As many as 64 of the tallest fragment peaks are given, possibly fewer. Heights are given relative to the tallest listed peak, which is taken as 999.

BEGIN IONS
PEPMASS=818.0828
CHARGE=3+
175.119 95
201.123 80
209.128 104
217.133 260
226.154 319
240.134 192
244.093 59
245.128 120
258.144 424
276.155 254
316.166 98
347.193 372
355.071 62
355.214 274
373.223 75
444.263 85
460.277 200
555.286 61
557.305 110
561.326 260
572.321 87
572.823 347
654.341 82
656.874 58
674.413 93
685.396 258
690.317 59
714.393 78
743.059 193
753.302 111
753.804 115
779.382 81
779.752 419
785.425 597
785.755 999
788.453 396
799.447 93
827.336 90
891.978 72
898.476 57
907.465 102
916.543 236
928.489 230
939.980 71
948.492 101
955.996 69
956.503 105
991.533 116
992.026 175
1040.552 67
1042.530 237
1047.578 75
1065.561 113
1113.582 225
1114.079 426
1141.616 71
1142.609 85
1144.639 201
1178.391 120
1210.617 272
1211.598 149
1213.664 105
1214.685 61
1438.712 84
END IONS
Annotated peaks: 276.16 -> y2, 347.19 -> y3, 460.28 -> y4, 561.33 -> y5, 674.41 -> y6, 788.45 -> y7, 916.54 -> y8, 1047.58 -> y9, 1144.64 -> y10, 572.82 -> y10++, 226.15 -> b2, 373.22 -> b3, 444.26 -> b4, 572.32 -> b5, 685.40 -> b6, 799.45 -> b7, 928.49 -> b8, 1042.53 -> b9, 1141.62 -> b10, 258.14 -> y2-H2O, 1213.66 -> y11-H3PO4, 656.87 -> y12-H3PO4++, 891.98 -> y16-H3PO4++, 956.00 -> y17-H3PO4++, 991.53 -> y18-H3PO4++, 1113.58 -> y20-H3PO4++, 209.13 -> b2-NH3, 355.21 -> b3-H2O, 555.29 -> b5-NH3, 1210.62 -> b11-H3PO4, 654.34 -> b12-H3PO4++, 1438.71 -> b13-H3PO4, 785.43 -> parent-H3PO4+++, 217.13 -> int PF-CO, 244.09 -> int NE, 245.13 -> int PF, 316.17 -> int PFA, 557.31 -> int PFAQL, 785.76 -> parent-H3PO4+++ isotope, 956.50 -> y17-H3PO4++ isotope, 992.03 -> y18-H3PO4++ isotope, 1114.08 -> y20-H3PO4++ isotope, 1142.61 -> b10 isotope, 1214.69 -> y11-H3PO4 isotope
Peptide matches:
  KPFAQLNENVS(+79.97)PMKNLTLAEK (confidence 99%)
Mods: phosphorylation on S11; Precursor error: +1.3 ppm; Share of listed intensity explained: 79%; Residues whose order the peaks leave open: K1-P2, E20-K21

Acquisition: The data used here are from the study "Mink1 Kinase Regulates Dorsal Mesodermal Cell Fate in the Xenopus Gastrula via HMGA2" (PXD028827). Organism(s): Xenopus tropicalis. Recorded for this sample: material: whole embryo lysate, soluble fraction; genotype: wild type; treatment: uninjected control; time: stage 11.5. Instrument of acquisition: LTQ Orbitrap Elite.